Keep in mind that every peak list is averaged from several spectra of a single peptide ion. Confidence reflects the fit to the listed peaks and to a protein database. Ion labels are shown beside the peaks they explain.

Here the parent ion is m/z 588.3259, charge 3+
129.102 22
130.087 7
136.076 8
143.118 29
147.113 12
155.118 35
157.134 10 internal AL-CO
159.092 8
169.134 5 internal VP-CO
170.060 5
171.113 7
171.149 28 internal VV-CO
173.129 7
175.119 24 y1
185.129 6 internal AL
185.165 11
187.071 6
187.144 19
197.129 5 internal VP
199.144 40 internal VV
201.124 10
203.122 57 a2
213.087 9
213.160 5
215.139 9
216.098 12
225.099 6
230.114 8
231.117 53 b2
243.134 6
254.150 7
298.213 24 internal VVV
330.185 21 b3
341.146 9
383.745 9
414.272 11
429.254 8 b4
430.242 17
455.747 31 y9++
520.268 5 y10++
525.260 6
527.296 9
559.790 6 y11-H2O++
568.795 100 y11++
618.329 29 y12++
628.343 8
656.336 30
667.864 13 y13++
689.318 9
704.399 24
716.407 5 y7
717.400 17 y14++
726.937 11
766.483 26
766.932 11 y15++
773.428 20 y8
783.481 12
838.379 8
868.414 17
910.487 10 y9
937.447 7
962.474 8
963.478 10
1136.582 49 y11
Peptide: VMVVVVPEHGGALKGDR (99%)
Modifications: none
Formula: C77H131N23O22S
Bonds covered: 10 of 16
Protein match: Cellulose biosynthesis protein BcsG (bcsG, P37659)
Residues: 435-451
Species: Escherichia coli
Order not shown by the fragments: V1-M2, G11-D16

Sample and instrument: Sample species: Escherichia coli. MS/MS fragmentation: HCD.